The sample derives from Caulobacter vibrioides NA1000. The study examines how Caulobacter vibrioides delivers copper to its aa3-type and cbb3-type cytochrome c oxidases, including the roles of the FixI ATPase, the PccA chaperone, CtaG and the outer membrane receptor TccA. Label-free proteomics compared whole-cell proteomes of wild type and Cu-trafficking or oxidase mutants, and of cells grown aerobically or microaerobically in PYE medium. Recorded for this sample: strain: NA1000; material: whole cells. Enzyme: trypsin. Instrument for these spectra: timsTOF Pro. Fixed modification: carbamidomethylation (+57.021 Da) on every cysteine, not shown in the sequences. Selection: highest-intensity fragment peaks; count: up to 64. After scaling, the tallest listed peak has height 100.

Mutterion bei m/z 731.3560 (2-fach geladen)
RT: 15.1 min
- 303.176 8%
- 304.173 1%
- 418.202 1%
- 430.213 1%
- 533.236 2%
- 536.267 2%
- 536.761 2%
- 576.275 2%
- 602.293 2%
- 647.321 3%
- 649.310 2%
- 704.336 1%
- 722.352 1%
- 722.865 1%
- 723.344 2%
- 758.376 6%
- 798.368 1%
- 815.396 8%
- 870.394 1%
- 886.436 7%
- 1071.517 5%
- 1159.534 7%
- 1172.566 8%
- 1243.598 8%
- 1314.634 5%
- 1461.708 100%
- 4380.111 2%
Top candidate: FAATGQAGPKDDQR
How sure: confident, 99%
Not ruled out: none in contention
Error: -2.3 ppm | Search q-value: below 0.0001 | Source protein: ExbD-family protein (CCNA_00324, A0A0H3C4A4) | Position in protein: 102-115 | Taxon: Caulobacter vibrioides | Measured neutral mass: 1460.697 Da
Matched peaks:
- 303.176: y2 +QR
- 418.202: y3 +D
- 533.236: y4 +D
- 758.376: y6 +PK
- 815.396: y7 +G
- 886.436: y8 +A
- 1071.517: y10 +GQ
- 536.267: y10^2
- 1172.566: y11 +T
- 1243.598: y12 +A
- 1314.634: y13 +A
- 576.275: b6
- 647.321: b7 +A
- 704.336: b8 +G
- 1159.534: b12
- 798.368: y7-17
- 649.310: y13-17^2
- 430.213: b5-18
- 722.352: prec-18^2
- 1461.708: prec